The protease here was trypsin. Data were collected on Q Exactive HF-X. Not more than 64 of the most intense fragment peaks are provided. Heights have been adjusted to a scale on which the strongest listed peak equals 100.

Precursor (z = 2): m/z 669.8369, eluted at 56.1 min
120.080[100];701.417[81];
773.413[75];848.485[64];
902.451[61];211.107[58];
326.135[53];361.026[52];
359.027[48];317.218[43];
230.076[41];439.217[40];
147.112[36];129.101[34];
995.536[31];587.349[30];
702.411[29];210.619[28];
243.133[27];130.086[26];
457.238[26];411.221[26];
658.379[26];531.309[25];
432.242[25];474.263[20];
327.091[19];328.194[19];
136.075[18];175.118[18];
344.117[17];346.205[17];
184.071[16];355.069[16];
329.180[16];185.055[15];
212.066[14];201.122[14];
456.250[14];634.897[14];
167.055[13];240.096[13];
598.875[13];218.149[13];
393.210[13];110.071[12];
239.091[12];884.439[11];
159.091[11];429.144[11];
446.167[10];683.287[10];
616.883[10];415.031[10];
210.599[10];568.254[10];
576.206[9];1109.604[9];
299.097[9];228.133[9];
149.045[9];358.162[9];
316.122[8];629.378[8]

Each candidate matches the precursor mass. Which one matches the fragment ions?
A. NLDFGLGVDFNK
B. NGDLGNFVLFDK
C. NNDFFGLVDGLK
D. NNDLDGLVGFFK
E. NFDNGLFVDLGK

Answer: C (NNDFFGLVDGLK). The number of matched b and y ions is 2 for A, 1 for B, 8 for C, 3 for D and 5 for E.

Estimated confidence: 90%
Could also be: NDNFFGLVDGLK (5%)
Fragment annotation, assuming the first: [(120.080, "immonium F"), (129.101, "y1-H2O"), (130.086, "y1-NH3"), (147.112, "y1"), (212.066, "b2-NH3"), (316.122, "a3"), (317.218, "y3"), (327.091, "b3-NH3"), (344.117, "b3"), (432.242, "y4"), (531.309, "y5"), (701.417, "y7"), (848.485, "y8"), (995.536, "y9")]